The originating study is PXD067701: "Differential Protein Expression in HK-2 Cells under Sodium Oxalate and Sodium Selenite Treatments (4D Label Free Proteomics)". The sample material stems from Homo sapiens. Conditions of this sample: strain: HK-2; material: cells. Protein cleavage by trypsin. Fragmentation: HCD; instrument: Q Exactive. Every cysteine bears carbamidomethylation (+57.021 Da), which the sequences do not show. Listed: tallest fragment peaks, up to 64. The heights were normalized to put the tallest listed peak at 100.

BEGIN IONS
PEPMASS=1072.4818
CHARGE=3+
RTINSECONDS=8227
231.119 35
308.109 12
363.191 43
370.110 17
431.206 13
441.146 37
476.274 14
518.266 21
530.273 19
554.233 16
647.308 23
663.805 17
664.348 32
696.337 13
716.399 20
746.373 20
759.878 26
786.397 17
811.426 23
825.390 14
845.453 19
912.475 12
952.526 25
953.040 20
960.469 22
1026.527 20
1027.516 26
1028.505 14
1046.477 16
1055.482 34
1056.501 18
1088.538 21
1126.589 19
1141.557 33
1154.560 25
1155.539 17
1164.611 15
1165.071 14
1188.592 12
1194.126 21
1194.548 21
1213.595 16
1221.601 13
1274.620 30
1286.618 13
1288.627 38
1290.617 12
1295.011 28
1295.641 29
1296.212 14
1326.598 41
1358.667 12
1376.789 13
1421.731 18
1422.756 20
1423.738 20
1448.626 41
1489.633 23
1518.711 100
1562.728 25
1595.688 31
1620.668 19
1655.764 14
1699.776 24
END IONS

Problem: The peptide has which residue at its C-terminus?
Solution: K, that is, lysine.

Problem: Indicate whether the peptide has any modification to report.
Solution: No modification to report.

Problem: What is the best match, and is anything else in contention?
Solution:
- SDGVHTVETEVGDYMFCFDNTFSTISEK (confidence 99%)

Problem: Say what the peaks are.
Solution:
363.191  y3 +SEK
476.274  y4 +I
664.348  y6 +ST
811.426  y7 +F
912.475  y8 +T
1026.527  y9 +N
1141.557  y10 +D
1288.627  y11 +F
1448.626  y12 +C
1595.688  y13 +F
696.337  b7
825.390  b8 +E
1055.482  b10 +TE
1154.560  b11 +V
1326.598  b13 +GD
663.805  b13 2+
1489.633  b14 +Y
1620.668  b15 +M

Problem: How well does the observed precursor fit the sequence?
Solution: That is an error of +15.2 ppm, since the calculated m/z is 1072.4655.

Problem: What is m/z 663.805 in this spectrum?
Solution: That peak, m/z 663.805, is b13 2+: the first 13 residues (SDGVHTVETEVGD), charge 2+.

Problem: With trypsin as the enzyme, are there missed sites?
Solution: None.